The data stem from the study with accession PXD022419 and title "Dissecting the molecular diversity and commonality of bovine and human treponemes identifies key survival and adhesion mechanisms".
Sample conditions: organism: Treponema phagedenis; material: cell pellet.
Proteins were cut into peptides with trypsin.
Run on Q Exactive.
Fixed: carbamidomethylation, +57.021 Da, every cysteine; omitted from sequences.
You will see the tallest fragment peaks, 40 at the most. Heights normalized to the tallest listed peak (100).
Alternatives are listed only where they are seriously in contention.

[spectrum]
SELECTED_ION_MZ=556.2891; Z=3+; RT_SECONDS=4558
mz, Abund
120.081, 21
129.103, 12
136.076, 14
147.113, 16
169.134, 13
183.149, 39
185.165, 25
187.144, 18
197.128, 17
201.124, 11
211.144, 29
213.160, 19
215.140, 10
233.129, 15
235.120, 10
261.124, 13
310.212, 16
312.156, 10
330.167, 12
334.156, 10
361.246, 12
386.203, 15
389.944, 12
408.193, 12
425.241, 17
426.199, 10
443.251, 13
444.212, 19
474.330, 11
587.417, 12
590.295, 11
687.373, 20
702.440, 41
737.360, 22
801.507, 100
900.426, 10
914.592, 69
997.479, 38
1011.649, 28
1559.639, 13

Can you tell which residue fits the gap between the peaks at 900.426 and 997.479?
The separation is 97.053, consistent with proline (P) at residue mass 97.053.

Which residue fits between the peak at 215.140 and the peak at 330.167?
They sit 115.027 apart, and that matches aspartate (D) (residue mass 115.027).

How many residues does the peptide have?
Residue count: 13.

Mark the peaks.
[(147.113, "y1+"), (590.295, "y4+"), (737.360, "y5+"), (900.426, "y6+"), (997.479, "y7+"), (215.140, "b2+"), (330.167, "b3+"), (444.212, "b4+"), (129.103, "y1-H2O+"), (386.203, "y3-H2O+"), (197.128, "b2-H2O+"), (312.156, "b3-H2O+"), (426.199, "b4-H2O+"), (187.144, "a2+"), (408.193, "int. PYF"), (120.081, "F immonium"), (136.076, "Y immonium")]

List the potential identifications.
1) TLDNLIPYFWEQK [very high, 99%]

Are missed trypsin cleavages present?
The peptide contains none.